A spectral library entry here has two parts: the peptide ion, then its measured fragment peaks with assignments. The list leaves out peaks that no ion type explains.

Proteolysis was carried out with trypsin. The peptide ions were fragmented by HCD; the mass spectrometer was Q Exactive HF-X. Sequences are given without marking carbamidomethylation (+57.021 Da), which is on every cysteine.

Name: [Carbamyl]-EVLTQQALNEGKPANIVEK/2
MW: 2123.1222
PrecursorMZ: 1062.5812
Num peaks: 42
129.104 170 y(1)-H2O
147.115 162 y(1)
173.058 216 b(1)
187.148 74 internal LT-CO
215.142 99 internal LT
230.119 73 internal TQ
257.129 71 internal QQ
258.149 140 y(2)-H2O
272.128 767 b(2)
276.159 272 y(2)
358.177 106 internal TQQ
375.229 339 y(3)
385.213 529 b(3)
396.232 107 internal PANI
429.217 94 internal TQQA
468.251 255 b(4)-H2O
486.263 359 b(4)
488.317 103 y(4)
596.314 106 b(5)-H2O
602.364 74 y(5)
614.325 180 b(5)
624.349 78 internal PANIVE
742.389 176 b(6)
770.452 999 y(7)
811.444 77 y(15)-NH3²⁺
813.423 442 b(7)
819.963 94 y(15)²⁺
870.482 247 y(16)²⁺
927.023 194 y(17)²⁺
955.572 291 y(9)
976.559 294 y(18)²⁺
1053.582 100 p-H2O²⁺
1054.069 420 p-NH3²⁺
1084.612 167 y(10)
1169.602 144 b(10)
1198.658 274 y(11)
1311.747 291 y(12)
1382.782 301 y(13)
1493.822 72 y(14)-NH3
1510.838 141 y(14)
1638.904 103 y(15)
1739.968 105 y(16)
Probability correct: 90%

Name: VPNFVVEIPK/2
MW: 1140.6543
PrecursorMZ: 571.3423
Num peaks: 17
120.083 629 F immonium
129.104 339 y(1)-H2O
130.088 193 y(1)-NH3
147.115 474 y(1)
169.136 231 a(2)
197.132 154 b(2)
226.159 119 y(2)-H2O
244.169 816 y(2)
357.255 133 y(3)
486.300 92 y(4)
521.808 999 y(9)²⁺
557.315 126 b(5)
585.369 299 y(5)
684.443 237 y(6)
686.360 133 internal PNFVVE
831.510 266 y(7)
945.555 329 y(8)
Probability correct: 99%

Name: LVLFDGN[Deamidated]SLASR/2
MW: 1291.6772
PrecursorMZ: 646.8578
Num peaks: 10
120.083 999 F immonium
175.122 121 y(1)
185.168 755 a(2)
213.163 895 b(2)
326.249 226 b(3)
533.312 339 y(5)
705.364 428 y(7)
820.392 604 y(8)
967.461 575 y(9)
1080.548 405 y(10)
Probability correct: 95%

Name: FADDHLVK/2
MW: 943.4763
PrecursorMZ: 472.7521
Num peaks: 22
110.073 38 H immonium
120.083 999 F immonium
129.104 187 y(1)-H2O
130.088 139 y(1)-NH3
147.115 222 y(1)
191.121 292 a(2)
219.116 100 b(2)
246.185 41 y(2)
251.153 33 internal HL
359.270 28 y(3)
363.698 20 y(6)²⁺
366.182 21 internal DHL
368.125 75 internal DDH
399.217 60 y(7)²⁺
439.165 29 internal ADDH
481.211 96 internal DDHL
496.331 64 y(4)
586.232 33 b(5)
611.359 52 y(5)
699.320 43 b(6)
726.389 208 y(6)
797.427 205 y(7)
Probability correct: 99%